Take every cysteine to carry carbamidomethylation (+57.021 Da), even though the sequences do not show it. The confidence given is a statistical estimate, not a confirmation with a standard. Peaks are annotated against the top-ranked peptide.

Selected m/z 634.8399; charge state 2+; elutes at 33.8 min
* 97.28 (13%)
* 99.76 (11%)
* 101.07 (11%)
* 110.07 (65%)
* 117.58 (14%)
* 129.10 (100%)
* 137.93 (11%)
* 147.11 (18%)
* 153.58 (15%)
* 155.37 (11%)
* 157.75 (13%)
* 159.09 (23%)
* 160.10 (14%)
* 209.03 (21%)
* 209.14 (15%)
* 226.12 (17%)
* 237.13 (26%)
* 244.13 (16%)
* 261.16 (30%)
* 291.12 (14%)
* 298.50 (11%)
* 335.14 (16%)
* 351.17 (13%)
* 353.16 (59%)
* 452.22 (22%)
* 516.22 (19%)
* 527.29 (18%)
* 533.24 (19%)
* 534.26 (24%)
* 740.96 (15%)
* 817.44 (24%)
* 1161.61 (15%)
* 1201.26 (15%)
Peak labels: y1 +K (147.11), y2 +N (261.16), y4 +SW (534.26), y7 +IAV (817.44), y9(2+) +HV (527.29), b3 +TNH (353.16), b4 +V (452.22), y1-H2O (129.10), y2-NH3 (244.13), b3-H2O (335.14), internal-HV-CO (209.14), internal-HV (237.13), internal-NHV (351.17), imm H (110.07), imm W (159.09)
Potential peptides:
* TNHVIAVSWNK (confidence 0.99)
Modifications: none
Chemical formula: C57H89N17O16
Monoisotopic mass: 1267.6673 Da
Bond coverage: 6 of 10
Stretches of unproven order: T1-N2, I5-V7, S8-W9

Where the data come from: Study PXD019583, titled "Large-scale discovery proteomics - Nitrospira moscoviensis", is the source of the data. The sample was sourced from Nitrospira moscoviensis. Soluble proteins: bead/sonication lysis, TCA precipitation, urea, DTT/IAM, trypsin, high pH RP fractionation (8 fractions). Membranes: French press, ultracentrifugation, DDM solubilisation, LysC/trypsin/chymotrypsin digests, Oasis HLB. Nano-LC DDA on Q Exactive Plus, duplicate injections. Sample conditions: run type: fraction series; strain: M-1; genome: NZ_CP011801.1; material: cells; medium: NOB mineral salts medium with nitrite; setting: membrane bioreactor, steady state; extract: soluble protein fraction, high pH reversed-phase fractionated; fraction: high pH fraction 6. Protein cleavage by trypsin.